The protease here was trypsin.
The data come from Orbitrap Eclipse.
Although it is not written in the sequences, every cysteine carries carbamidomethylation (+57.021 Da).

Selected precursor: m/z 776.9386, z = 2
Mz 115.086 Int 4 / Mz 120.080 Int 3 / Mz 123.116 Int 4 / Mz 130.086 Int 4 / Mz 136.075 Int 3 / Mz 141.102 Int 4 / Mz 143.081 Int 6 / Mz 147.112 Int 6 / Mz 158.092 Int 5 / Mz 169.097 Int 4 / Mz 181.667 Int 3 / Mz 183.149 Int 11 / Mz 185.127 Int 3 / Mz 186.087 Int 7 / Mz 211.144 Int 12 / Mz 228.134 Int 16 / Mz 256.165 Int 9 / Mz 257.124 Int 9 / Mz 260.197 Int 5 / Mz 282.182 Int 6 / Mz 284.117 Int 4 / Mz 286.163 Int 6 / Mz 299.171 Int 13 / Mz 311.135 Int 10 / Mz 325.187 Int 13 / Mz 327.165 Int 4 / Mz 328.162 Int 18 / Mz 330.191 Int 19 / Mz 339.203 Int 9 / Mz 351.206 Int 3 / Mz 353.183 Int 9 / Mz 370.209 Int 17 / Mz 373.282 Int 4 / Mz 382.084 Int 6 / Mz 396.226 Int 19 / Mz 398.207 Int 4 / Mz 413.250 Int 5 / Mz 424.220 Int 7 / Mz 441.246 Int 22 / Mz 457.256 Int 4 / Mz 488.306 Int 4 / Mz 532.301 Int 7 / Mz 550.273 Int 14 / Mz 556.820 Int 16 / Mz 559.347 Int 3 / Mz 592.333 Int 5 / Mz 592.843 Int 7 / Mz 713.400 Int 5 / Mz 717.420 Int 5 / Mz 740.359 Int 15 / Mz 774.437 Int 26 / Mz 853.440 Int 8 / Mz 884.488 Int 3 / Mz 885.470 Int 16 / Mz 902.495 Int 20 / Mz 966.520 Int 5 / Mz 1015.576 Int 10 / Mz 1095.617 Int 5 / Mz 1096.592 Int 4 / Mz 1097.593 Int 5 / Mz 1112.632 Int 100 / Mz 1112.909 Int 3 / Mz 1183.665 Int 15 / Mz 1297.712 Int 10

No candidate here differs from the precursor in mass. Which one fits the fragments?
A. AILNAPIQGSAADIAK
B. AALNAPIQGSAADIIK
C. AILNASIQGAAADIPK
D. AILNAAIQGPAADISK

AALNAPIQGSAADIIK (B).

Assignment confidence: 0.99
Assigned peaks: 115.086 = a2; 130.086 = y1-NH3; 141.102 = int. AP-CO; 143.081 = b2; 147.112 = y1; 158.092 = int. NA-CO; 169.097 = int. AP; 183.149 = int. PI-CO; 185.127 = int. AL; 186.087 = int. NA; 211.144 = int. PI; 228.134 = int. LN; 256.165 = b3; 260.197 = y2; 282.182 = int. API; 299.171 = int. ALN; 339.203 = int. PIQ; 353.183 = b4-NH3; 370.209 = b4; 373.282 = y3; 396.226 = int. LNAP; 413.250 = a5; 424.220 = b5-NH3; 441.246 = b5; 488.306 = y4; 556.820 = y11 2+; 559.347 = y5; 592.333 = y12 2+; 717.420 = y7; 774.437 = y8; 884.488 = y9-H2O; 885.470 = y9-NH3; 902.495 = y9; 1015.576 = y10; 1112.632 = y11; 1183.665 = y12; 1297.712 = y13